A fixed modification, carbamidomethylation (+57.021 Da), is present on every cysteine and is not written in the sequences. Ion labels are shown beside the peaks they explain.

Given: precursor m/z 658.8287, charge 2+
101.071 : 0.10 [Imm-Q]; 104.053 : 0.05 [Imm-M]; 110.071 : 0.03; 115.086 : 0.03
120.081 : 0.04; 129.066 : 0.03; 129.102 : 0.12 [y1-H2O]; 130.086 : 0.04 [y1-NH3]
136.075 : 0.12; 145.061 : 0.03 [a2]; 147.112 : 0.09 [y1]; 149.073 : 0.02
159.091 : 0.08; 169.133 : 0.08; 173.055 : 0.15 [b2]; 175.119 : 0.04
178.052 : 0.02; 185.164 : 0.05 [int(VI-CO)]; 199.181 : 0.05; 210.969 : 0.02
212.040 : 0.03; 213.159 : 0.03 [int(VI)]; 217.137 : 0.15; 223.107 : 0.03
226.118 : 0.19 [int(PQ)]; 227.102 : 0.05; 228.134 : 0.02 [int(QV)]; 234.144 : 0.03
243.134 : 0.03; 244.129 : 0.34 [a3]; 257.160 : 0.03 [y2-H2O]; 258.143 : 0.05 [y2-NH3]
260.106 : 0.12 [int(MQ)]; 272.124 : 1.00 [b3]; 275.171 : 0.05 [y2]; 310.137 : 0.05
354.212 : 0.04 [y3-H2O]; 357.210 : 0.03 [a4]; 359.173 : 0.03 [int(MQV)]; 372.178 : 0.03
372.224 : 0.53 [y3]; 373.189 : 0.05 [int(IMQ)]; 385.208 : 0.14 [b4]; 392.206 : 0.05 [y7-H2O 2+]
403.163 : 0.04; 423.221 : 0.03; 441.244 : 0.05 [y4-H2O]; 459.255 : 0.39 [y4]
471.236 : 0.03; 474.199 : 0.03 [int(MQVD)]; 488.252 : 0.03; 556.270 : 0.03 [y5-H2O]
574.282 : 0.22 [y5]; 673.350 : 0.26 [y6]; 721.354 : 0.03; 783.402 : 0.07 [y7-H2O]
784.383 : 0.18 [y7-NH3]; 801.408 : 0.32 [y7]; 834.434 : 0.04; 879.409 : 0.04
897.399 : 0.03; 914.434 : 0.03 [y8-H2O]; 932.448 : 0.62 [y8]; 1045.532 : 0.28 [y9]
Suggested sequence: DGVIMQVDSPQK, 99%
Monoisotopic mass: 1315.6442 Da | Precursor error: -1.0 ppm | Explained intensity: 83% | Backbone bonds with an ion: 10 of 11 | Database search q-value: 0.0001 | Measured neutral mass: 1315.643 Da

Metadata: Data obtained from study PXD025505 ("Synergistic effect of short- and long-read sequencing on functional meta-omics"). Proteins were cut into peptides with trypsin. The instrument in this experiment was Q Exactive HF.